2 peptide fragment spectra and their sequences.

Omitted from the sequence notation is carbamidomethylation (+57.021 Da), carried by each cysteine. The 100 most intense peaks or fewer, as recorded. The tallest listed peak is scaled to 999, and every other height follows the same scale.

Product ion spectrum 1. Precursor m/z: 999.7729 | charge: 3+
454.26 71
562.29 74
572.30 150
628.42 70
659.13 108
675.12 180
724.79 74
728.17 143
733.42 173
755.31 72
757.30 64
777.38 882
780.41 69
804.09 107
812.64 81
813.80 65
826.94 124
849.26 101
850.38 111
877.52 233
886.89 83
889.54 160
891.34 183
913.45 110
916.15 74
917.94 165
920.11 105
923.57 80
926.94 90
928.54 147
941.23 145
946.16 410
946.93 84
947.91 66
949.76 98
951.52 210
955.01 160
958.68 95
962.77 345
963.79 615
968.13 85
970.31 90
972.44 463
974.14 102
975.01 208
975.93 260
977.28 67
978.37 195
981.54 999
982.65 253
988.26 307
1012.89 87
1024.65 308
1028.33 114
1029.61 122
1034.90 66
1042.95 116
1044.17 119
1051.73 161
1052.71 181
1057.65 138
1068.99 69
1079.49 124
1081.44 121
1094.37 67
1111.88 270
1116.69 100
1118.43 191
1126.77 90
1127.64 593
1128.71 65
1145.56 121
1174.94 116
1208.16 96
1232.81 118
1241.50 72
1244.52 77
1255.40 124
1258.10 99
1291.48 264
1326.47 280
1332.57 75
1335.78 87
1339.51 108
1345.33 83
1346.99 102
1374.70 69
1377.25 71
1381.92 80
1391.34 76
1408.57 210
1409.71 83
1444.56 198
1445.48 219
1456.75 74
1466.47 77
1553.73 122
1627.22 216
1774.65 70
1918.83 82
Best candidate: QSLSTNNPADDSDVSQN(+0.98)GSTTSDLTNEAK, 0.95
Explained intensity: 22% | Order taken from the database: Q1-S4, N6-A9, D11-D13, Q16-N17, G18-S19, S22-D23, T25-K29
Peak assignments:
- 562.29: y5
- 675.12: y6
- 877.52: y8
- 978.37: y9
- 1079.49: y10
- 1466.47: y14
- 1553.73: y15
- 777.38: y15++
- 826.94: y16++
- 1042.95: y20++
- 1241.50: y24++
- 1291.48: y25++
- 913.45: b9
- 1028.33: b10
- 1345.33: b13
- 1444.56: b14
- 1774.65: b17
- 1918.83: b19
- 724.79: y14-H2O++
- 757.30: b15-H2O++
- 1445.48: b14 isotope

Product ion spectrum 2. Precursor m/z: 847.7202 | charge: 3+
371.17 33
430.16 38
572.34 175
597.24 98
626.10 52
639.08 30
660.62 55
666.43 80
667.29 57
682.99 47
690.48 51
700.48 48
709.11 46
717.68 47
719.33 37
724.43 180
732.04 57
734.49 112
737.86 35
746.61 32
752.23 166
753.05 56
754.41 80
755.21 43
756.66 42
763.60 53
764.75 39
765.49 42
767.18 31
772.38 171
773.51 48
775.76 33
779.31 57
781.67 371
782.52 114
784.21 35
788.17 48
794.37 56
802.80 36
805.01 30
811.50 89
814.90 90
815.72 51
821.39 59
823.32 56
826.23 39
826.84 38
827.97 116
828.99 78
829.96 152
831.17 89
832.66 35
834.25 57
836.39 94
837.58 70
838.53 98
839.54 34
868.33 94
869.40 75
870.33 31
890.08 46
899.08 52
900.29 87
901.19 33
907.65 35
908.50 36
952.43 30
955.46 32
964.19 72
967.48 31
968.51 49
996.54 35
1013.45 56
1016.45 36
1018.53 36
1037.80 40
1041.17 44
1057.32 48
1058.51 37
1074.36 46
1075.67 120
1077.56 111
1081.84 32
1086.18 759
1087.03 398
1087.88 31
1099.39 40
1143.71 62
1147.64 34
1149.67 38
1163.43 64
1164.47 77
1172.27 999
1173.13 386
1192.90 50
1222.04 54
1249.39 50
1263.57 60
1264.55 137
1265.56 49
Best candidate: VVGDPFQNGVEQGPQVSDEQFDK + a sodium ion in place of a proton (+21.982 Da) (site open), 0.90
Peak assignments:
- 781.67: y6
- 868.33: y7
- 967.48: y8
- 900.29: y16++
- 1086.18: y19++
- 1172.27: y21++
- 371.17: b4
- 1013.45: b10
- 1164.47: b11
- 597.24: b6-H2O or y10++
- 782.52: y6 isotope

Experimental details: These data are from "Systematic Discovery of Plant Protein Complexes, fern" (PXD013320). Source organism: Ceratopteris richardii. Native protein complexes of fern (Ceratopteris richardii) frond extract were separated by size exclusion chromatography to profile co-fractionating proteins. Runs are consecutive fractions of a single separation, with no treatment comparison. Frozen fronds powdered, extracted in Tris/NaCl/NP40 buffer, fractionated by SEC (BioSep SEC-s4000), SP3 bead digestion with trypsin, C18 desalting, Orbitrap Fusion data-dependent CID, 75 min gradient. Proteolysis was carried out with trypsin. Analysis was carried out on Orbitrap Fusion. Expect fragment mass errors of up to 0.5 m/z.